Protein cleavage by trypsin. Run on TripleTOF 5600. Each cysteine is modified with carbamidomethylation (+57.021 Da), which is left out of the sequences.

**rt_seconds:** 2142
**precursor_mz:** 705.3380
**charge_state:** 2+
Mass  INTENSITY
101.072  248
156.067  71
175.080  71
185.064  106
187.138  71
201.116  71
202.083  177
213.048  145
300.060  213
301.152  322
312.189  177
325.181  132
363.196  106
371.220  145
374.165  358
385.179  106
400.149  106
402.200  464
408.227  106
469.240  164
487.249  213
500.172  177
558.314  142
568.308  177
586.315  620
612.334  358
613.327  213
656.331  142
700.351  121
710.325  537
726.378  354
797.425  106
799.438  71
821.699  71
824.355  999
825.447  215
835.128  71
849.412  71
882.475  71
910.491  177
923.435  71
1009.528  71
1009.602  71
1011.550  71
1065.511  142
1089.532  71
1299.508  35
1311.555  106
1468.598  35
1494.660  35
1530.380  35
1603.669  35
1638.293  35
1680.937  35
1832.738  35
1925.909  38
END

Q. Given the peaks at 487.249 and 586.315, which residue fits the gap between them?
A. Taking the difference yields 99.066, in agreement with valine (V), residue mass 99.068.

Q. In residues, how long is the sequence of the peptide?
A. It has 13 residues.

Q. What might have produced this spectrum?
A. SSQALVNPITVS[Phospho]N
Estimated probability: 99%

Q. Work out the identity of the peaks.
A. y(2) 300.06 | y(4) 500.17 | y(6) 710.33 | y(7) 824.36 | y(8) 923.44 | b(4) 374.17 | b(5) 487.25 | b(6) 586.32 | b(7) 700.35 | b(8) 797.43 | b(9) 910.49 | b(10) 1011.55 | y(2)-H3PO4 202.08 | y(3)-H3PO4 301.15 | y(4)-H3PO4 402.20 | y(6)-H3PO4 612.33 | y(7)-H3PO4 726.38 | y(8)-H3PO4 825.45 | y(10)-H2O 1089.53 | b(5)-H2O 469.24 | b(6)-H2O 568.31 | int PIT 312.19 | immonium Q 101.07

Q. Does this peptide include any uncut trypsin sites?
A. No missed cleavages.

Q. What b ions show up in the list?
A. b4, b5, b6, b7, b8, b9 and b10.

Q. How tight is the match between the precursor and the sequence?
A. The mass error is +1.1 ppm, as the calculated m/z is 705.3372.

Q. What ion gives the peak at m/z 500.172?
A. m/z 500.172 corresponds to y(4), i.e. the last 4 residues (TVSN), charge 1+.